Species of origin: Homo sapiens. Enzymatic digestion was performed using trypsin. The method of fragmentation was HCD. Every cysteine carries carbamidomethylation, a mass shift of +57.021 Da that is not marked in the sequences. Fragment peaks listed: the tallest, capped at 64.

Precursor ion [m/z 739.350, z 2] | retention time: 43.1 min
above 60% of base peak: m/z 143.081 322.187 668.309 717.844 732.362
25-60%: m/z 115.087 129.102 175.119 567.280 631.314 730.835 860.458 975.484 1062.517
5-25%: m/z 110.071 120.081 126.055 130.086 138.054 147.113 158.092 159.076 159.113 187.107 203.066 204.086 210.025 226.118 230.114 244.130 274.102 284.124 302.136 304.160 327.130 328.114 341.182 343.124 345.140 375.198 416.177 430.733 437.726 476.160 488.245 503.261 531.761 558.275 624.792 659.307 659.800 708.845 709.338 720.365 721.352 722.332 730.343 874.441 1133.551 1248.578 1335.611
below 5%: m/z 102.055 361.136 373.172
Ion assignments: 175.12 (y1 +R), 304.16 (y2 +E), 375.20 (y3 +A), 503.26 (y4 +Q), 631.31 (y5 +Q), 732.36 (y6 +T), 860.46 (y7 +K), 430.73 (y7²⁺), 975.48 (y8 +D), 488.25 (y8²⁺), 1062.52 (y9 +S), 531.76 (y9²⁺), 1133.55 (y10 +A), 567.28 (y10²⁺), 1248.58 (y11 +D), 624.79 (y11²⁺), 1335.61 (y12 +S), 668.31 (y12²⁺), 143.08 (b1 +[+43.0058]-V), 230.11 (b2 +S), 345.14 (b3 +D), 416.18 (b4 +A), 158.09 (y1-NH3), 558.28 (y10-H2O²⁺), 659.31 (y12-H2O²⁺), 659.80 (y12-NH3²⁺), 327.13 (b3-H2O), 115.09 (a1), 730.34 (precursor-H2O²⁺), 730.84 (precursor-NH3²⁺), 159.08 (internal AS), 203.07 (internal SD), 244.13 (internal DK), 274.10 (internal SDA), 361.14 (internal SDAS), 102.06 (imm. E)
Best candidate: [+43.0058]-VSDASDKTQQAER
Probability correct: 99%
Chemical formula: C57H96N20O26
Intensity explained: 65%
Cleavages seen: 12 of 12
Protein match: Laminin subunit gamma-2 (LAMC2, Q13753)
Residues: 983-995
Taxon: Homo sapiens
Measured neutral mass: 1476.685 Da
Residues the ladder does not order: none